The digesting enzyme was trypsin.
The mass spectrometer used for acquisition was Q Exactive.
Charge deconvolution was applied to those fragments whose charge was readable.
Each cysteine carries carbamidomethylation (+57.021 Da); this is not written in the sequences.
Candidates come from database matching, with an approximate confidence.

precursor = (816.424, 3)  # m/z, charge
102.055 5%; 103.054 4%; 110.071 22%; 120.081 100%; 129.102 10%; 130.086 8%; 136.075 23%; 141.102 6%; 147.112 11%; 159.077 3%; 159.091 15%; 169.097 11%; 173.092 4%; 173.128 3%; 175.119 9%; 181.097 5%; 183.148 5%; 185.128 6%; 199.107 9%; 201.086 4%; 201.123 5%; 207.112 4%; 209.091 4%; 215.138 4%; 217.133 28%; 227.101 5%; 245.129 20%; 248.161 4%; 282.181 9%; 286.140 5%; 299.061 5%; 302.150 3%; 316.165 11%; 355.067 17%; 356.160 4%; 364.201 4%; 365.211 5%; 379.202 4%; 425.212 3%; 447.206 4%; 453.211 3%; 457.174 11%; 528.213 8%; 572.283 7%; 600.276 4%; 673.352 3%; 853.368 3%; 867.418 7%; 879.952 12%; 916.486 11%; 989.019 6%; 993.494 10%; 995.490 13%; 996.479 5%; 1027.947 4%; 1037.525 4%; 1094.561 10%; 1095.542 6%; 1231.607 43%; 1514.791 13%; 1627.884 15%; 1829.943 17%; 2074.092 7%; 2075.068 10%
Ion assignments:
175.119,y1
867.418,y7
995.490,y8
1094.561,y9
1231.607,y10
1514.791,y13
1627.884,y14
1829.943,y16
989.019,y17^2
2074.092,y18
227.101,b2
425.212,y7-18^2
209.091,b2-18
356.160,b3-18
453.211,b4-18
600.276,b5-18
102.055,a1
199.107,a2
173.128,internal-VT-28
201.123,internal-VT
217.133,internal-PF-28
245.129,internal-PF
302.150,internal-MLG
316.165,internal-PFA
447.206,internal-PFAM
110.071,imm H
120.081,imm F
136.075,imm Y
Rank 1: EPFPFAMLGLIHVQNSVTQYR (confidence 99%)
Modifications: none | Theoretical neutral mass: 2446.2467 Da | Explained intensity: 61% | Bonds covered: 11 of 20 | Stretches of unproven order: E1-P2, A6-M7, G9-I11, N15-Y20